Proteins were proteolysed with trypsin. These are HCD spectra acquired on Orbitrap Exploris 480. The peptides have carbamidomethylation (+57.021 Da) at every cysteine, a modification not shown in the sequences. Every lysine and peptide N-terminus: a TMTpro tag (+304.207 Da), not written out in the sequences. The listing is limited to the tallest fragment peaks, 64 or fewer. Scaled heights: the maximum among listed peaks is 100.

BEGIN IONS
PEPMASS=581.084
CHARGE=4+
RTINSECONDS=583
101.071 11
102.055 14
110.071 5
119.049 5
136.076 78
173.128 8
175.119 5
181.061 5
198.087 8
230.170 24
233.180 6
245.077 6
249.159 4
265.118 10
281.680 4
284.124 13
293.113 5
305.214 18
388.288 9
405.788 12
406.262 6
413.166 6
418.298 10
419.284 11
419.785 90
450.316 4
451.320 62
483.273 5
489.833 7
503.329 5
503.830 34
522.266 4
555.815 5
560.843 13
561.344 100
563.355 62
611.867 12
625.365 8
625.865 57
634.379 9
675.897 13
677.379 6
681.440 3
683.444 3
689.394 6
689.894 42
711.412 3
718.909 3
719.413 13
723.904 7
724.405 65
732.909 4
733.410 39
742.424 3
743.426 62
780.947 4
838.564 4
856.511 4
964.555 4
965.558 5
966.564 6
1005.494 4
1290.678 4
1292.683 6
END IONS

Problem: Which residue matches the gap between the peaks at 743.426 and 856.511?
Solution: Gap of 113.085 observed, consistent with residue mass 113.084 for leucine or isoleucine (L/I).

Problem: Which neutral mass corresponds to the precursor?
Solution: By the relation M = (m/z − 1.00728) × 4, M is 2320.307 Da.

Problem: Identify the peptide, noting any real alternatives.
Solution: TKPADEQSIYEK
Confidence in the match: 0.99

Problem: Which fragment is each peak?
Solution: 101.071: imm. Q, 102.055: imm. E, 136.076: imm. Y, 245.077: internal DE, 265.118: internal YE-28, 281.680: y2-18^2, 284.124: internal PAD, 293.113: internal YE, 305.214: cleaved tag, 406.262: b1, 413.166: internal PADE, 419.785: b2^2, 451.320: y1, 503.830: b4^2, 561.344: b5^2, 625.865: b6^2, 689.894: b7^2, 724.405: b8-18^2, 733.410: b8^2, 743.426: y3, 780.947: b9-18^2, 838.564: b2, 856.511: y4